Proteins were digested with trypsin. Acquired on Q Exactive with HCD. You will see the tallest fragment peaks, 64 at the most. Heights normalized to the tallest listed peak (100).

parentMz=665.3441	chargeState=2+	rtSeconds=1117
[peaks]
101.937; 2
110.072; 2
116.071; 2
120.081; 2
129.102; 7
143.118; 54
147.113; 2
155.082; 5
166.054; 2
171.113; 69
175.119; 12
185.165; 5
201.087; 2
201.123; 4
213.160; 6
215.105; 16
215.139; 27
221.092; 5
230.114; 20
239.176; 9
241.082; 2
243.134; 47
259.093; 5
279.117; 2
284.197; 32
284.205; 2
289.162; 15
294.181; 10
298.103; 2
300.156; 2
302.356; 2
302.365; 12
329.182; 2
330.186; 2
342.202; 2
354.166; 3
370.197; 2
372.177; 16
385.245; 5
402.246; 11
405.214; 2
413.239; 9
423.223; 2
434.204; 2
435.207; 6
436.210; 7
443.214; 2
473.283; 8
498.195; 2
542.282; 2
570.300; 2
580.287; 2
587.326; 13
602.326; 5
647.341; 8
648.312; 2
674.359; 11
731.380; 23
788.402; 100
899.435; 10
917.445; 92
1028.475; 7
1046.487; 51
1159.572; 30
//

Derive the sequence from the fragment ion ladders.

Precursor at m/z 665.3441 and 2+, hence neutral mass 1328.674 Da.

y series (read from the C-terminus; start 19.018, water plus a proton):
y1 175.119: +156.101 = R
y2 289.162: +114.043 = N
y3 402.246: +113.084 = L/I
y4 473.283: +71.037 = A
y5 587.326: +114.043 = N
y6 674.359: +87.033 = S
y7 731.380: +57.021 = G
y8 788.402: +57.022 = G
y9 917.445: +129.043 = E
y10 1046.487: +129.042 = E
y11 1159.572: +113.085 = L/I
Intact peptide (MH+) less the final y ion: 170.11 = a gap consistent with A + V, or G + L/I

b ladder, starting at 1.007 for a proton, read from the N-terminus:
b2 171.113: +170.106 = a gap consistent with A + V, or G + L/I
b3 284.197: +113.084 = L/I
b4 413.239: +129.042 = E
b5 542.282: +129.043 = E

Sequence with mass gaps: {170.106}LEEGGSNALNR. L is written for L/I.

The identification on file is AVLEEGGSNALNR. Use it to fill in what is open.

AV weighs 170.106, for the gap of 170.106.
The whole peptide comes to 1328.668 Da, against 1328.674 measured.

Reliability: near certain, 99%
Assignments: 143.118 is a2 | 171.113 is b2 | 175.119 is y1 | 185.165 is internal VL-CO | 213.160 is internal VL | 215.139 is internal LE-CO | 241.082 is internal EE-H2O | 243.134 is internal LE | 259.093 is internal EE | 284.197 is b3 | 289.162 is y2 | 342.202 is internal VLE | 354.166 is internal LEE-H2O | 372.177 is internal LEE | 385.245 is a4 | 402.246 is y3 | 413.239 is b4 | 473.283 is y4 | 542.282 is b5 | 570.300 is y5-NH3 | 580.287 is y11^2 | 587.326 is y5 | 674.359 is y6 | 731.380 is y7 | 788.402 is y8 | 899.435 is y9-H2O | 917.445 is y9 | 1028.475 is y10-H2O | 1046.487 is y10 | 1159.572 is y11